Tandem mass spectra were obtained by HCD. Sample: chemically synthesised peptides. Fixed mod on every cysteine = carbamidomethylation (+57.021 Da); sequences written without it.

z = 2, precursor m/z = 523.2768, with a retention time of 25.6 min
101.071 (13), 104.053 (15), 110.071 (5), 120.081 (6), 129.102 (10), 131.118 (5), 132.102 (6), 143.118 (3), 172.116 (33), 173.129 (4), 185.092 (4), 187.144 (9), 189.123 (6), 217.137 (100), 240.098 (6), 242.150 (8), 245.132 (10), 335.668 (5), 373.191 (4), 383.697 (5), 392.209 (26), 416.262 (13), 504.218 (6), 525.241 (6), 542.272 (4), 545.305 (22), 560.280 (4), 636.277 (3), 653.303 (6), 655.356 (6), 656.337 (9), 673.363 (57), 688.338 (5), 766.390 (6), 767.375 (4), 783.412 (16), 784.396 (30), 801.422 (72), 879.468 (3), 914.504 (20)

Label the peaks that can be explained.
132.102 y1 +L
189.123 y2 +G
416.262 y4 +RA
545.305 y5 +E
673.363 y6 +Q
801.422 y7 +Q
914.504 y8 +L
245.132 b2 +ML
373.191 b3 +Q
242.150 y3-H2O
655.356 y6-H2O
656.337 y6-NH3
783.412 y7-H2O
784.396 y7-NH3
392.209 y7-H2O++
217.137 a2
542.272 int(QQER)
101.071 immonium Q
104.053 immonium M

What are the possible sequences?
#1 MLQQERAGL, high

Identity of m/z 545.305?
m/z 545.305 = y5; the last 5 residues (ERAGL), charge 1+.

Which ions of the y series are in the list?
y1, y2, y4, y5, y6, y7 and y8.